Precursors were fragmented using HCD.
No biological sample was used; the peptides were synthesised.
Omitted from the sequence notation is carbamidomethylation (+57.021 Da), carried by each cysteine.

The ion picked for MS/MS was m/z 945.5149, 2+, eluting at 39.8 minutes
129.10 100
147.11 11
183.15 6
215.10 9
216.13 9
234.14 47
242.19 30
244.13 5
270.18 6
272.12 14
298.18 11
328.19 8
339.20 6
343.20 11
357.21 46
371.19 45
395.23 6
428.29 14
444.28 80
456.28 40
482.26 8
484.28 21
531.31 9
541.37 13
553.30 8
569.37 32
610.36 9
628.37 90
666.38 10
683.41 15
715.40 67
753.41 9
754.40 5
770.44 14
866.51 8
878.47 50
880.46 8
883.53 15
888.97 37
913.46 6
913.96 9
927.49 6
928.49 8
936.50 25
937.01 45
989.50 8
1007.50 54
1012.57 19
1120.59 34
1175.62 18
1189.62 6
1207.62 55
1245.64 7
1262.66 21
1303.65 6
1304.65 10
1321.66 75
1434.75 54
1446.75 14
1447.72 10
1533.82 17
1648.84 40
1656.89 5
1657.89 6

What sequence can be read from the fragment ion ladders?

With m/z 945.5149 and charge 2+, the precursor has a neutral mass of 1889.015 Da.

y ions: C-terminus first, starting mass water plus a proton (19.018):
y1 147.11: +128.09 = K
y2 234.14: +87.03 = S
y4 444.28: +210.14 = a mass that would fit L/I + P
y5 531.31: +87.03 = S
y6 628.37: +97.06 = P
y7 715.40: +87.03 = S
y8 878.47: +163.07 = Y
y9 1007.50: +129.03 = E
y10 1120.59: +113.09 = L/I
y11 1207.62: +87.03 = S
y12 1321.66: +114.04 = N
y13 1434.75: +113.09 = L/I
y14 1533.82: +99.07 = V
y15 1648.84: +115.02 = D
From the end of the y ladder to the whole peptide (MH+): 241.18 = a mass that would fit K + L/I

b ions, from the N-terminus, starting at a proton (1.007):
b2 242.19: +241.18 = a mass that would fit K + L/I
b3 357.21: +115.02 = D
b4 456.28: +99.07 = V
b5 569.37: +113.09 = L/I
b6 683.41: +114.04 = N
b7 770.44: +87.03 = S
b8 883.53: +113.09 = L/I
b9 1012.57: +129.04 = E
b10 1175.62: +163.05 = Y
b11 1262.66: +87.04 = S
b13 1446.75: +184.09 = a mass that would fit P + S
b15 1656.89: +210.14 = a mass that would fit L/I + P
From the final b ion to the full peptide (MH+, water subtracted): 215.12 = a mass that would fit K + S

Sequence with mass gaps: [241.18 Da]DVLNSLEYSPS[210.14 Da]SK. L is written for L/I.

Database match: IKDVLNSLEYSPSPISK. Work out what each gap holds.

IK accounts for the 241.18 gap (calc. 241.179).
PI accounts for the 210.14 gap (calc. 210.137).
The whole peptide comes to 1889.015 Da, against 1889.015 measured.

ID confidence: 99%
Assigned peaks: 129.10 = y1-H2O; 147.11 = y1; 215.10 = internal-DV; 216.13 = y2-H2O; 234.14 = y2; 242.19 = b2; 244.13 = internal-KD; 272.12 = internal-SPS; 298.18 = internal-SPI; 328.19 = internal-DVL; 339.20 = b3-H2O; 343.20 = internal-KDV; 357.21 = b3; 395.23 = internal-PSPI; 428.29 = a4; 444.28 = y4; 456.28 = b4; 482.26 = internal-PSPIS; 531.31 = y5; 541.37 = a5; 569.37 = b5; 610.36 = y6-H2O; 628.37 = y6; 666.38 = b6-NH3; 683.41 = b6; 715.40 = y7; 753.41 = b7-NH3; 770.44 = b7; 878.47 = y8; 880.46 = y16-NH3++; 883.53 = b8; 888.97 = y16++; 936.50 = precursor-H2O++; 937.01 = precursor-NH3++; 989.50 = y9-H2O; 1007.50 = y9; 1012.57 = b9; 1120.59 = y10; 1175.62 = b10; 1189.62 = y11-H2O; 1207.62 = y11; 1245.64 = b11-NH3; 1262.66 = b11; 1303.65 = y12-H2O; 1304.65 = y12-NH3; 1321.66 = y12; 1434.75 = y13; 1446.75 = b13; 1533.82 = y14; 1648.84 = y15; 1656.89 = b15; 1657.89 = b15 iso1